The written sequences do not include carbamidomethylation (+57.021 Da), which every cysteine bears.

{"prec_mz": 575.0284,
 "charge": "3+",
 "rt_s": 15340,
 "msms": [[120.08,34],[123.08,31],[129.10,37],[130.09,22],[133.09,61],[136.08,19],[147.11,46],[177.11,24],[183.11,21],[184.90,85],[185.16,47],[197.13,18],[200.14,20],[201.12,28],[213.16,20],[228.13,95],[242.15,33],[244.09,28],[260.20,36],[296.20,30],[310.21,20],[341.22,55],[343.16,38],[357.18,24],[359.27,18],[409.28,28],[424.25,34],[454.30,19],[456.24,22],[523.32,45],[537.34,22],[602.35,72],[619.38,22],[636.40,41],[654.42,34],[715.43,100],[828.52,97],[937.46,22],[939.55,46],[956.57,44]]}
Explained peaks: 147.11 = y1 +K, 260.20 = y2 +L, 359.27 = y3 +V, 602.35 = y5 +NE, 715.43 = y6 +L, 828.52 = y7 +L, 956.57 = y8 +Q, 228.13 = b2 +LN, 341.22 = b3 +L, 454.30 = b4 +L, 654.42 = b6 +TV, 129.10 = y1-H2O, 130.09 = y1-NH3, 939.55 = y8-NH3, 537.34 = b5-H2O, 636.40 = b6-H2O, 200.14 = a2, 183.11 = TV-H2O internal, 185.16 = VI-CO internal, 201.12 = TV internal, 213.16 = VI internal, 242.15 = IQ internal, 244.09 = NE internal, 343.16 = NEV internal, 357.18 = LNE internal, 456.24 = LNEV internal
Ranking: {"LNLLTVIQLLNEVLK": 0.99}
Chemical formula: C80H143N19O22
Calculated monoisotopic mass: 1722.0655 Da
Mass error: -1.2 ppm
Bond coverage: 11 of 14
Protein match: HAUS augmin-like complex subunit 6 (HAUS6, Q7Z4H7)
Location: 302-316
Species: Homo sapiens

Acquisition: The sample was prepared from Homo sapiens. Sample conditions: material: high-grade serous ovarian tumour tissue; clinical group: high-grade serous ovarian cancer. Digestion protease: trypsin. MS/MS fragmentation: HCD.